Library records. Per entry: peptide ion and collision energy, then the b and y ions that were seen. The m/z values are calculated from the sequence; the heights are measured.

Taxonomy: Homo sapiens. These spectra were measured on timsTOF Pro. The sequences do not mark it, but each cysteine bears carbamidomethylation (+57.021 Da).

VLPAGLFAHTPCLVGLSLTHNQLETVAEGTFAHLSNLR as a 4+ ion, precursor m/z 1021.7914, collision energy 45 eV
558.30:100 "y10²⁺"
1244.64:85 "y11"
1589.82:82 "y29²⁺"
504.29:68 "b10²⁺"
489.28:63 "y4"
551.36:62 "b6"
739.42:61 "y6"
602.36:56 "y5"
810.46:56 "y7"
769.46:55 "b8"
906.52:27 "b9"
1176.11:26 "y21²⁺"

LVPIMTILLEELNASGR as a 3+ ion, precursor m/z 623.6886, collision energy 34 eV
655.38:100 "b6"
554.34:95 "b5"
988.51:76 "y9"
875.42:70 "y8"
617.34:65 "y6"
1101.59:62 "y10"
746.38:50 "y7"
504.25:25 "y5"
1446.76:10 "y13"
828.95:8 "y15²⁺"

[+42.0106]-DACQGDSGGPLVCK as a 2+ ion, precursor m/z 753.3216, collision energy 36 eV
406.21:100 "y3"
517.17:83 "b4"
1100.43:81 "b11"
307.14:78 "y2"
932.45:65 "y9"
730.39:60 "y7"
673.37:58 "y6"
1277.56:56 "y12"
989.47:50 "y10"
817.42:49 "y8"
1117.53:46 "y11"
689.22:45 "b6"
389.11:44 "b3"
519.30:40 "y4"
987.35:33 "b10"
616.35:24 "y5"
833.27:19 "b8"

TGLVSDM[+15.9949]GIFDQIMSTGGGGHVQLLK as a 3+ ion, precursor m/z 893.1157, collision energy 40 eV
642.84:100 "y13²⁺"
577.32:55 "y12²⁺"
371.23:41 "b4"
1153.63:39 "y12"
951.00:38 "y18²⁺"
979.51:38 "y19²⁺"
454.77:38 "y9²⁺"
272.16:37 "b3"
894.46:36 "y17²⁺"
720.32:36 "b7"
373.28:32 "y3"
533.80:32 "y11²⁺"
699.38:32 "y14²⁺"
1152.52:30 "b11"
1203.59:27 "y23²⁺"
1110.54:26 "y21²⁺"
820.92:25 "y16²⁺"
600.41:24 "y5"
908.53:23 "y9"
426.26:23 "y8²⁺"
1037.50:22 "b10"
458.26:22 "b5"
794.49:22 "y7"
573.29:21 "b6"
1154.06:21 "y22²⁺"
890.43:20 "b9"
965.55:20 "y10"
1284.67:19 "y13"
501.34:16 "y4"
1066.60:15 "y11"
1280.58:15 "b12"
737.47:8 "y6"

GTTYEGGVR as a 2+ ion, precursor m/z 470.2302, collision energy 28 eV
781.38:100 "y7"
680.34:95 "y6"
517.27:55 "y5"
388.23:44 "y4"
260.12:24 "b3"
331.21:21 "y3"
552.23:7 "b5"

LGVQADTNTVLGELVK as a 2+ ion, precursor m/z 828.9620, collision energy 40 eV
270.18:100 "b3"
469.28:85 "b5"
757.48:71 "y7"
1298.66:64 "b13"
1259.68:63 "y12"
1486.81:61 "y14"
858.53:56 "y8"
1073.62:52 "y10"
398.24:48 "b4"
584.30:47 "b6"
658.41:39 "y6"
1188.65:26 "y11"
545.33:18 "y5"
1387.74:9 "y13"

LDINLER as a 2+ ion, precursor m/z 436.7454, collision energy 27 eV
644.37:100 "y5"
759.40:89 "y6"
531.29:50 "y4"
342.20:47 "b3"
456.25:37 "b4"
417.25:28 "y3"

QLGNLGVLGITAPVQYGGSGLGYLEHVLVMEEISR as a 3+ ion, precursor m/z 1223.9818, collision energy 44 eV
1105.05:100 "y20²⁺"
1267.14:100 "y23²⁺"
795.47:72 "b8"
894.47:71 "y15²⁺"
1169.08:71 "y21²⁺"
526.30:67 "b5"
682.39:64 "b7"
1494.78:64 "y28²⁺"
863.43:61 "y7"
852.49:59 "b9"
965.58:57 "b10"
1404.26:57 "b28²⁺"
504.28:54 "y4"
1409.73:50 "y26²⁺"
583.32:50 "b6"
606.82:49 "y10²⁺"
1023.52:49 "y19²⁺"
1066.63:48 "b11"
1302.66:48 "y24²⁺"
413.21:46 "b4"
1218.61:44 "y22²⁺"
1353.18:37 "y25²⁺"
1075.58:36 "y9"
1137.66:21 "b12"

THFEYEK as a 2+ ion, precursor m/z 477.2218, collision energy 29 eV
715.33:100 "y5"
439.22:83 "y3"
568.26:77 "y4"
515.22:77 "b4"
678.29:75 "b5"
276.16:69 "y2"
239.11:68 "b2"
852.39:65 "y6"
386.18:57 "b3"

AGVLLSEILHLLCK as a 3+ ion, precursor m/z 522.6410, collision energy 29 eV
896.54:100 "y7"
420.23:78 "y3"
1112.61:48 "y9"
783.46:46 "b8"
1025.58:45 "y8"
670.37:40 "y5"
783.45:37 "y6"
533.31:34 "y4"

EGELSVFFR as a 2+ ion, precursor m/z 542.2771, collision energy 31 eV
655.36:100 "y5"
768.44:40 "y6"
469.26:34 "y3"
568.32:27 "y4"
322.19:22 "y2"
316.11:20 "b3"
897.48:18 "y7"
954.50:12 "y8"